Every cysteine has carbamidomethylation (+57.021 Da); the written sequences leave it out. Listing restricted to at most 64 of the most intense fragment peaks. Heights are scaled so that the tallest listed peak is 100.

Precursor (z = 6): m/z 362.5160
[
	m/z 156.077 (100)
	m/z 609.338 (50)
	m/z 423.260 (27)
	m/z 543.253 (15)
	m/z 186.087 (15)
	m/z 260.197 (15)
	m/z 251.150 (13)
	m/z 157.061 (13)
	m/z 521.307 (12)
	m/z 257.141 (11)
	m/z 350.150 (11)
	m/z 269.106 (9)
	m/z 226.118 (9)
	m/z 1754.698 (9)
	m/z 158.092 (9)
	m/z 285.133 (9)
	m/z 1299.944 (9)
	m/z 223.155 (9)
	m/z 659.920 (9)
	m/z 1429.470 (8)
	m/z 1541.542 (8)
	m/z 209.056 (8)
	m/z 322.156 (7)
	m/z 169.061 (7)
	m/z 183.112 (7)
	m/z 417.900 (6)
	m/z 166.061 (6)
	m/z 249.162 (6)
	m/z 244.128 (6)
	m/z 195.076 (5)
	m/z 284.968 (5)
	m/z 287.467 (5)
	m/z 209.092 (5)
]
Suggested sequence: NAGQEVMHLHFHILSGDKH
Assignment confidence: possible
Could also be: n/a
Observed mass: 2169.052 Da
Assigned peaks:
[
	m/z 156.077 (100) "y1"
	m/z 609.338 (50) "?"
	m/z 423.260 (27) "?"
	m/z 543.253 (15) "y5"
	m/z 186.087 (15) "b2"
	m/z 260.197 (15) "?"
	m/z 251.150 (13) "?"
	m/z 157.061 (13) "?"
	m/z 521.307 (12) "?"
	m/z 257.141 (11) "y7^3+"
	m/z 350.150 (11) "?"
	m/z 269.106 (9) "?"
	m/z 226.118 (9) "?"
	m/z 1754.698 (9) "?"
	m/z 158.092 (9) "a2"
	m/z 285.133 (9) "?"
	m/z 1299.944 (9) "?"
	m/z 223.155 (9) "?"
	m/z 659.920 (9) "?"
	m/z 1429.470 (8) "?"
	m/z 1541.542 (8) "?"
	m/z 209.056 (8) "?"
	m/z 322.156 (7) "?"
	m/z 169.061 (7) "b2-NH3"
	m/z 183.112 (7) "?"
	m/z 417.900 (6) "?"
	m/z 166.061 (6) "?"
	m/z 249.162 (6) "?"
	m/z 244.128 (6) "?"
	m/z 195.076 (5) "?"
	m/z 284.968 (5) "?"
	m/z 287.467 (5) "?"
	m/z 209.092 (5) "?"
]

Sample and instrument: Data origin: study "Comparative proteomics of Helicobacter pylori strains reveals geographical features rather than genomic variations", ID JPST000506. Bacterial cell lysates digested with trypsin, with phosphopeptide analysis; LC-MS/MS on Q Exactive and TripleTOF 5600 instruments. Sample conditions: organism: Helicobacter pylori. The peptides come from proteins digested with trypsin.